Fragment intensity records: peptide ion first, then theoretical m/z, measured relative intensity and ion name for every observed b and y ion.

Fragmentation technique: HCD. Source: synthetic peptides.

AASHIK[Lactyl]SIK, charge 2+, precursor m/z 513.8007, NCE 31
143.081|30[b2]  147.113|100[y1]  230.114|24[b3]  260.197|13[y2]  340.690|3[b6 2+]
347.229|14[y3]  367.172|49[b4]  399.248|66[y6 2+]  442.764|63[y7 2+]  478.282|27[y8 2+]
480.257|9[b5]  547.345|33[y4]  660.429|32[y5]  680.373|20[b6]  767.405|13[b7]
880.489|1[b8]  884.520|23[y7]

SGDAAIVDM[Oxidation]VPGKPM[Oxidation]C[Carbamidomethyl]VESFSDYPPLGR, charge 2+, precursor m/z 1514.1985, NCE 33
175.119|13[y1]  232.140|6[y2]  260.088|11[b3]  331.125|12[b4]  402.162|68[b5]
442.277|15[y4]  515.246|34[b6]  539.330|58[y5]  614.314|12[b7]  702.393|100[y6]
729.341|12[b8]  876.377|8[b9]  904.452|7[y8]  1051.521|3[y9]  1138.553|11[y10]
1267.595|6[y11]  1366.664|4[y12]

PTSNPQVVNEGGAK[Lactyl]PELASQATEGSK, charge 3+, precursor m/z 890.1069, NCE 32
147.113|16[y1]  199.108|19[b2]  234.145|6[y2]  286.140|6[b3]  291.166|22[y3]
400.183|21[b4]  420.209|3[y4]  497.235|8[b5]  521.257|10[y5]  592.294|9[y6]
609.304|54[y12 2+]  625.294|13[b6]  709.362|6[y13 2+]  720.352|4[y7]  724.362|17[b7]
774.886|1[b15 2+]  807.384|26[y8]  823.431|23[b8]  839.408|2[b16 2+]  878.421|22[y9]
923.445|1[y18 2+]  937.474|11[b9]  991.505|23[y10]  1066.516|3[b10]  1120.548|7[y11]
1123.538|1[b11]  1125.056|4[b22 2+]  1180.559|5[b12]  1217.601|100[y12]  1235.606|1[y24 2+]
1251.596|10[b13]  1417.717|2[y13]  1451.713|5[b14]  1488.754|1[y14]  1548.765|1[b15]
1677.808|1[b16]

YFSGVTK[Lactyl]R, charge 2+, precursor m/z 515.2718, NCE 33
175.119|45[y1]  311.139|8[b2]  375.235|3[y2]  476.283|15[y3]  575.351|3[y4]
632.373|18[y5]  719.405|100[y6]  866.473|16[y7]

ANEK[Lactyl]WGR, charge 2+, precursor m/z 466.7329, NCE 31
175.119|25[y1]  186.087|54[b2]  232.140|49[y2]  309.672|4[y4 2+]  315.130|18[b3]
374.193|2[y5 2+]  418.220|100[y3]  431.214|11[y6 2+]  515.246|6[b4]  618.336|55[y4]
701.325|2[b5]  747.378|76[y5]  861.421|11[y6]

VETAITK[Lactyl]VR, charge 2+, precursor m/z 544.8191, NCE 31
175.119|23[y1]  229.118|75[b2]  274.187|12[y2]  288.179|3[y4 2+]  330.166|16[b3]
344.721|5[y5 2+]  401.203|9[b4]  430.764|2[y7 2+]  474.303|23[y3]  495.285|1[y8 2+]
575.351|90[y4]  615.335|1[b6]  688.435|65[y5]  759.472|39[y6]  815.451|1[b7]
860.520|100[y7]  914.519|1[b8]  989.563|13[y8]

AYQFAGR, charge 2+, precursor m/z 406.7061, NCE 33
175.119|51[y1]  232.140|26[y2]  235.108|12[b2]  303.178|54[y3]  363.166|4[b3]
450.246|95[y4]  578.305|100[y5]  741.368|9[y6]

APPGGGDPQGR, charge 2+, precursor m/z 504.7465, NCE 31
169.097|47[b2]  175.119|34[y1]  232.140|5[y2]  323.171|3[b4]  360.199|1[y3]
380.193|1[b5]  420.702|27[y9 2+]  457.252|45[y4]  469.228|83[y10 2+]  552.241|4[b7]
572.279|3[y5]  629.300|3[y6]  686.322|6[y7]  743.343|23[y8]  777.353|1[b9]
840.396|100[y9]

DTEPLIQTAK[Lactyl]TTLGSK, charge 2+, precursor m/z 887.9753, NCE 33
147.113|14[y1]  217.082|14[b2]  234.145|8[y2]  291.166|29[y3]  346.124|8[b3]
404.250|15[y4]  439.253|6[y8 2+]  443.177|16[b4]  505.298|22[y5]  553.806|2[y10 2+]
556.261|17[b5]  606.346|31[y6]  610.348|69[y11 2+]  669.345|8[b6]  715.417|41[y13 2+]
797.404|1[b7]  806.462|31[y7]  877.499|39[y8]  898.452|2[b8]  978.547|80[y9]
1106.605|100[y10]  1219.689|61[y11]  1332.773|13[y12]  1429.826|34[y13]

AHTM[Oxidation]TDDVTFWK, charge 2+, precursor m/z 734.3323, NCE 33
147.113|26[y1]  209.103|100[b2]  310.151|18[b3]  333.192|38[y2]  394.648|2[b7 2+]
457.186|3[b4]  480.261|14[y3]  494.706|2[b9 2+]  558.234|1[b5]  581.308|14[y4]
680.377|12[y5]  698.814|6[y11 2+]  788.288|10[b7]  795.404|5[y6]  887.356|7[b8]
910.430|5[y7]  988.404|7[b9]  1011.478|9[y8]  1135.472|5[b10]  1158.514|8[y9]
1259.561|20[y10]

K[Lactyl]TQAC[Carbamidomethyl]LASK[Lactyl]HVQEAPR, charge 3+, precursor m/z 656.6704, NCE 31
172.108|1[y3 2+]  175.119|9[y1]  272.172|2[y2]  302.171|3[b2]  343.209|2[y3]
418.722|1[y7 2+]  430.230|2[b3]  472.251|2[y4]  518.780|1[y8 2+]  562.296|1[y9 2+]
597.815|4[y10 2+]  600.310|4[y5]  635.316|1[b10 2+]  654.357|2[y11 2+]  661.297|1[b5]
684.851|100[b11 2+]  699.378|2[y6]  769.891|1[y13 2+]  836.437|2[y7]  932.451|1[b8]
1036.553|1[y8]  1123.585|3[y9]  1194.623|1[y10]  1307.707|1[y11]

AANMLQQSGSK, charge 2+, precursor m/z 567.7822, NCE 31
143.081|46[b2]  147.113|26[y1]  234.145|12[y2]  257.124|73[b3]  291.166|6[y3]
317.661|4[y6 2+]  378.198|44[y4]  388.165|14[b4]  501.249|13[b5]  506.257|24[y5]
629.308|7[b6]  634.315|84[y6]  747.400|100[y7]  878.440|30[y8]  992.483|30[y9]
1063.520|7[y10]

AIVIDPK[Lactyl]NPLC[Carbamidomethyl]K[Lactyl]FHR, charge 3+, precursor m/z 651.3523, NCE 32
175.119|72[y1]  185.128|100[b2]  284.197|39[b3]  312.178|7[y2]  459.246|14[y3]
466.742|2[y6 2+]  659.362|9[y4]  720.874|9[y10 2+]  834.930|3[y12 2+]  889.469|1[b14 2+]
1020.572|1[b9]